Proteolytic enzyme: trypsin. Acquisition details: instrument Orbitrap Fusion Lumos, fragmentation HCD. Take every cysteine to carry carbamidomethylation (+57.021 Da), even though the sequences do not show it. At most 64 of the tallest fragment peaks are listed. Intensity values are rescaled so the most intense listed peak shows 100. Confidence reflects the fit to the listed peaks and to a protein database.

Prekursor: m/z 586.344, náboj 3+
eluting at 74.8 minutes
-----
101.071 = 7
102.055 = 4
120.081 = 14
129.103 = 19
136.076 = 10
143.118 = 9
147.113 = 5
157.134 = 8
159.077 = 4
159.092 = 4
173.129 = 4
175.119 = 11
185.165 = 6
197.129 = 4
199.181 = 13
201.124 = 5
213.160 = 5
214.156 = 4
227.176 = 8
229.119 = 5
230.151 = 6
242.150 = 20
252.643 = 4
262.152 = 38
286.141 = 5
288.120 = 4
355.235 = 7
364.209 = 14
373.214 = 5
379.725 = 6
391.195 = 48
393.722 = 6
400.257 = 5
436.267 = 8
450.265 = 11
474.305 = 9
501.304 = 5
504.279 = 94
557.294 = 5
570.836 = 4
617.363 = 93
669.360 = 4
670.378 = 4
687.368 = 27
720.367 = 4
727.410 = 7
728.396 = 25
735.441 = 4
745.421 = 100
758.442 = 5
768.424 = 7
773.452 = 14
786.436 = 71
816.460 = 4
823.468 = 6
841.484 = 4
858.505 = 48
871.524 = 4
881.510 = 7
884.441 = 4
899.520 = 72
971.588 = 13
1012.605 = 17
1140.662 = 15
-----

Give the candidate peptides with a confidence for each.
TKGITGEVLLQLLESR
Assignment confidence: secure

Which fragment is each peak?
101.071: imm(Q), 102.055: imm(E), 159.077: TG internal, 175.119: y1, 185.165: VL-CO internal, 199.181: LL-CO internal, 201.124: EV-CO internal, 213.160: VL internal, 227.176: LL internal, 229.119: EV internal, 230.151: b2, 242.150: b5-H2O++, 252.643: y4++, 262.152: y2, 286.141: GEV internal, 288.120: TGE internal, 355.235: LLQ internal, 364.209: y6-H2O++, 373.214: y6++, 391.195: y3, 393.722: b8++, 400.257: b4, 450.265: b9++, 501.304: b5, 504.279: y4, 570.836: b11++, 617.363: y5, 669.360: b7-H2O, 670.378: y12-H2O++, 687.368: b7, 727.410: y6-H2O, 728.396: y6-NH3, 745.421: y6, 758.442: a8, 768.424: b8-H2O, 786.436: b8, 841.484: y7-NH3, 858.505: y7, 871.524: a9, 881.510: b9-H2O, 899.520: b9, 971.588: y8, 1012.605: b10, 1140.662: b11

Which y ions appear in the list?
y1, y2, y3, y4, y5, y6, y7 and y8.

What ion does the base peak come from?
mz=745.421; ion=y6; description=the last 6 residues (QLLESR), charge 1+

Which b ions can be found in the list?
b2, b4, b5, b7, b8, b9, b10 and b11.